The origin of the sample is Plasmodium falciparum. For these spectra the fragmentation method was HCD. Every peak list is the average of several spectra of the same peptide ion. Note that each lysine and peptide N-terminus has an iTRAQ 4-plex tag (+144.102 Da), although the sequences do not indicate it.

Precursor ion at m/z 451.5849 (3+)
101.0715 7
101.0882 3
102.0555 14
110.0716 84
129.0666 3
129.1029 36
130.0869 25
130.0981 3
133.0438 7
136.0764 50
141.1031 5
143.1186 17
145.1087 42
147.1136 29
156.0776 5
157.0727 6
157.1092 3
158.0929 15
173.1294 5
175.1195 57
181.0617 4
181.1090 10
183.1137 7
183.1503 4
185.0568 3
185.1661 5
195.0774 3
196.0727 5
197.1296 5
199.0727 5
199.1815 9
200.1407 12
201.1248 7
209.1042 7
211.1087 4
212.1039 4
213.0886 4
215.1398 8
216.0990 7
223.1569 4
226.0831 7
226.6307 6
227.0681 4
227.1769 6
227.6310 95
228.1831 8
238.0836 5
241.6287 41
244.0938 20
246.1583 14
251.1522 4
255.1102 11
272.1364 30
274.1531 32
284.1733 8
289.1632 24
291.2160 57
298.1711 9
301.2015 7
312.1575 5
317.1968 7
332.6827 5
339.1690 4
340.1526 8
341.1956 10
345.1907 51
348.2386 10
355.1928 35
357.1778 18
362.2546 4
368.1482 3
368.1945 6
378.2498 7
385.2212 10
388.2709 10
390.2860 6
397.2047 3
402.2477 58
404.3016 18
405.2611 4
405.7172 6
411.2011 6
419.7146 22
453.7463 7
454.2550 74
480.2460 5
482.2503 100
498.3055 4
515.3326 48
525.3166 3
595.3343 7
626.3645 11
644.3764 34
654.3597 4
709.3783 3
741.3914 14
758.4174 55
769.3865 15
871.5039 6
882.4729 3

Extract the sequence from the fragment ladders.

The precursor ion at m/z 451.5849 carries charge 3+, so its neutral mass is 1351.733 Da.

The y ladder begins at 19.018 (water plus a proton) and is read from the C-terminus:
y1 175.1195: +156.1017 = R
y2 289.1632: +114.0437 = N
y3 402.2477: +113.0845 = L/I
y4 515.3326: +113.0849 = L/I
y5 644.3764: +129.0438 = E
y6 758.4174: +114.0410 = N
y7 871.5039: +113.0865 = L/I
From the last y ion up to MH+: 481.24 = residues left unassigned

From a start of one proton (1.007), the b ions read from the N-terminal end:
b1 274.1531: +273.1458 = E with the terminal +144.10
b2 345.1907: +71.0376 = A
b3 482.2503: +137.0596 = H
b4 595.3343: +113.0840 = L/I
b5 709.3783: +114.0440 = N

The peptide in the match is EAHINELINR, at 1351.733 Da by calculation. The ladders do not distinguish L from I.

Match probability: 99%
What each peak is: 102.06: immonium E, 110.07: immonium H, 145.11: cleaved tag, 157.11: y1-H2O, 158.09: y1-NH3, 175.12: y1, 181.11: int. AH-CO, 199.18: int. LI-CO, 209.10: int. AH, 216.10: int. NE-CO, 223.16: int. HI-CO, 226.08: int. NE-H2O, 227.18: int. LI, 241.63: b3²⁺, 244.09: int. NE, 246.16: a1, 251.15: int. HI, 272.14: y2-NH3, 274.15: b1, 289.16: y2, 298.17: b4²⁺, 317.20: a2, 339.17: int. INE-H2O, 345.19: b2, 355.19: b5²⁺, 357.18: int. INE, 385.22: y3-NH3, 402.25: y3, 411.20: b6-NH3²⁺, 419.71: b6²⁺, 454.26: a3, 482.25: b3, 498.31: y4-NH3, 515.33: y4, 595.33: b4, 626.36: y5-H2O, 644.38: y5, 709.38: b5, 741.39: y6-NH3, 758.42: y6, 871.50: y7